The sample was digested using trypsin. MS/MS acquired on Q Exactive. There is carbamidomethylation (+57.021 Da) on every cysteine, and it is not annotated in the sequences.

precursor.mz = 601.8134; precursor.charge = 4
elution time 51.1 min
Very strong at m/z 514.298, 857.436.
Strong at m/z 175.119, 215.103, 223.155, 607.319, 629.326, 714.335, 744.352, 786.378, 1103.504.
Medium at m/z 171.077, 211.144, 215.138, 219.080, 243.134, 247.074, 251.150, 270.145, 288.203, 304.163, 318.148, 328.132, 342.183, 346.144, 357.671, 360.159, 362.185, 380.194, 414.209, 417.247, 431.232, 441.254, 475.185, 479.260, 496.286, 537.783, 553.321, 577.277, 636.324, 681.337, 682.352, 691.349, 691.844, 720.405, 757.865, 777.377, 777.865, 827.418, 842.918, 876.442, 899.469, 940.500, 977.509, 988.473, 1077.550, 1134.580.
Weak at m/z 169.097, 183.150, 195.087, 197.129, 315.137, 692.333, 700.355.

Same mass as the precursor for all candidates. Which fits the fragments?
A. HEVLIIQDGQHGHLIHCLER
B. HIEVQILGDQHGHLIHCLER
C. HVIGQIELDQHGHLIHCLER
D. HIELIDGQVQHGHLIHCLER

It is B, HIEVQILGDQHGHLIHCLER. Count the b and y ions that match: 15 for A, 22 for B, 14 for C and 15 for D.

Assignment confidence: 99%
Matched peaks: 175.119 -> y1 +R | 304.163 -> y2 +E | 417.247 -> y3 +L | 577.277 -> y4 +C | 714.335 -> y5 +H | 357.671 -> y5^2 | 827.418 -> y6 +I | 414.209 -> y6^2 | 940.500 -> y7 +L | 1077.550 -> y8 +H | 1134.580 -> y9 +G | 636.324 -> y10^2 +H | 700.355 -> y11^2 +Q | 757.865 -> y12^2 +D | 786.378 -> y13^2 +G | 842.918 -> y14^2 +L | 899.469 -> y15^2 +I | 251.150 -> b2 +HI | 380.194 -> b3 +E | 479.260 -> b4 +V | 607.319 -> b5 +Q | 720.405 -> b6 +I | 691.349 -> y11-H2O^2 | 691.844 -> y11-NH3^2 | 777.377 -> y13-H2O^2 | 777.865 -> y13-NH3^2 | 362.185 -> b3-H2O | 223.155 -> a2 | 195.087 -> internal-HG | 215.138 -> internal-IE-CO | 243.134 -> internal-IE